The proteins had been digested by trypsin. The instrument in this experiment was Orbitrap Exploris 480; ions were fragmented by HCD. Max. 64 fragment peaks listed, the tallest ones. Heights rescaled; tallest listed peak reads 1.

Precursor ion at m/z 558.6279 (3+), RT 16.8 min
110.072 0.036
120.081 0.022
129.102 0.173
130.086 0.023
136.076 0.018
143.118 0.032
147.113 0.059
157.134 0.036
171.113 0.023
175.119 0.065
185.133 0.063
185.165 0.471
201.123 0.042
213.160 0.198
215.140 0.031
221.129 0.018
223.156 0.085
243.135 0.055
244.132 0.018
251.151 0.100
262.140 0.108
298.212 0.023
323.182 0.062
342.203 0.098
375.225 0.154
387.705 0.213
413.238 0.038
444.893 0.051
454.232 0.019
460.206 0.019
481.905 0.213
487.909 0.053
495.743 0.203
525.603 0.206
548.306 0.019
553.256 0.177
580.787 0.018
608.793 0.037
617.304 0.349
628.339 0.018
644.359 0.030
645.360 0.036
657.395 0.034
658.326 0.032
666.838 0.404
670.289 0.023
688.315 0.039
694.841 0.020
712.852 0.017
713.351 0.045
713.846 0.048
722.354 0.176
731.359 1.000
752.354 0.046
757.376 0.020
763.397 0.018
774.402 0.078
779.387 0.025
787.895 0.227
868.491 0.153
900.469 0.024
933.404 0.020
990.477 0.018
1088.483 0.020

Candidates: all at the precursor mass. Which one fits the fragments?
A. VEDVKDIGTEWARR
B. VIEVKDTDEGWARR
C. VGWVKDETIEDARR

Pick B, VIEVKDTDEGWARR. The b and y ions that match come to 2 for A, 15 for B and 2 for C.

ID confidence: 99%
Ions assigned: 175.12 y1 +R, 645.36 y5, 323.18 y5++, 774.40 y6 +E, 387.71 y6++, 990.48 y8 +TD, 495.74 y8++, 553.26 y9++ +D, 617.30 y10++ +K, 666.84 y11++ +V, 444.89 y11+++, 731.36 y12++ +E, 487.91 y12+++, 787.90 y13++ +I, 525.60 y13+++, 213.16 b2 +VI, 342.20 b3 +E, 900.47 b8, 628.34 y5-NH3, 757.38 y6-NH3, 1088.48 y9-NH3, 608.79 y10-NH3++, 658.33 y11-NH3++, 722.35 y12-H2O++, 779.39 y13-NH3++, 185.17 a2, 215.14 internal IE-CO, 243.14 internal IE, 244.13 internal KD, 460.21 internal KDTD